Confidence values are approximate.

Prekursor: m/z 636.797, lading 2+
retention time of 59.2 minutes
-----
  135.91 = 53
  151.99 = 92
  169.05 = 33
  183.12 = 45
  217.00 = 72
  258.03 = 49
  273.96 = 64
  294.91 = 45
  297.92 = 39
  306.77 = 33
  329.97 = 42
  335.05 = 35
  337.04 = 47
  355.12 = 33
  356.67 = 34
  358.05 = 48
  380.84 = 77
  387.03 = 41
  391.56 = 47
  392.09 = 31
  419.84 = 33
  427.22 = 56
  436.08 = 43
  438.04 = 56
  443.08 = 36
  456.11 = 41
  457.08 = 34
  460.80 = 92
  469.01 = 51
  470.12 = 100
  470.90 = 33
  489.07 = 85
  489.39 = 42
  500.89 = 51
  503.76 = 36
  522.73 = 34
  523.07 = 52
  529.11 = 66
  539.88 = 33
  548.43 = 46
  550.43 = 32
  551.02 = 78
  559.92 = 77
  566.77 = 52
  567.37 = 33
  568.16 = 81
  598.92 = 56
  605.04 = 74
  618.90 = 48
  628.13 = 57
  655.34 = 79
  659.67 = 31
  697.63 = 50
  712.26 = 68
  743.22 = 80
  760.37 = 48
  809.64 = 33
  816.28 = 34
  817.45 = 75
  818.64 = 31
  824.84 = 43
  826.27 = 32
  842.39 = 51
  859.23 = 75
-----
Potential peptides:
- [Gln->pyro-Glu]-QADGTYALDHAK (very likely, 90%)
Calculated mass: 1271.5782 Da | Bond coverage: 3 of 11 | Species: Cupriavidus necator | Measured neutral mass: 1271.579 Da | Order taken from the database: Q1-A2, D3-T5, Y6-L8, D9-K12
Ions assigned:
-----
  135.91 = 53 "imm Y"
  151.99 = 92 "?"
  169.05 = 33 "?"
  183.12 = 45 "b(2)"
  217.00 = 72 "?"
  258.03 = 49 "?"
  273.96 = 64 "?"
  294.91 = 45 "?"
  297.92 = 39 "?"
  306.77 = 33 "?"
  329.97 = 42 "?"
  335.05 = 35 "?"
  337.04 = 47 "?"
  355.12 = 33 "b(4) or y(3)"
  356.67 = 34 "?"
  358.05 = 48 "?"
  380.84 = 77 "?"
  387.03 = 41 "?"
  391.56 = 47 "?"
  392.09 = 31 "?"
  419.84 = 33 "?"
  427.22 = 56 "?"
  436.08 = 43 "?"
  438.04 = 56 "?"
  443.08 = 36 "?"
  456.11 = 41 "b(5)"
  457.08 = 34 "?"
  460.80 = 92 "?"
  469.01 = 51 "?"
  470.12 = 100 "y(4)"
  470.90 = 33 "?"
  489.07 = 85 "?"
  489.39 = 42 "?"
  500.89 = 51 "?"
  503.76 = 36 "?"
  522.73 = 34 "?"
  523.07 = 52 "?"
  529.11 = 66 "?"
  539.88 = 33 "?"
  548.43 = 46 "?"
  550.43 = 32 "?"
  551.02 = 78 "?"
  559.92 = 77 "?"
  566.77 = 52 "?"
  567.37 = 33 "?"
  568.16 = 81 "?"
  598.92 = 56 "?"
  605.04 = 74 "?"
  618.90 = 48 "?"
  628.13 = 57 "p-H2O²⁺"
  655.34 = 79 "?"
  659.67 = 31 "?"
  697.63 = 50 "?"
  712.26 = 68 "?"
  743.22 = 80 "?"
  760.37 = 48 "?"
  809.64 = 33 "?"
  816.28 = 34 "?"
  817.45 = 75 "y(7)"
  818.64 = 31 "y(7) isotope"
  824.84 = 43 "?"
  826.27 = 32 "?"
  842.39 = 51 "?"
  859.23 = 75 "?"
-----

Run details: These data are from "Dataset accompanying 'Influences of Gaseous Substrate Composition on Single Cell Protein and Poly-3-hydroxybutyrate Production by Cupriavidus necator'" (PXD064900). Organism(s): Cupriavidus necator H16. The sample: strain: H16 (ATCC 17699); material: cell pellet; medium: defined minimal medium DSM 55 modified. Digest: trypsin. Instrument | Orbitrap Fusion Lumos. Fragments were measured at unit resolution, so match them within 0.5 m/z.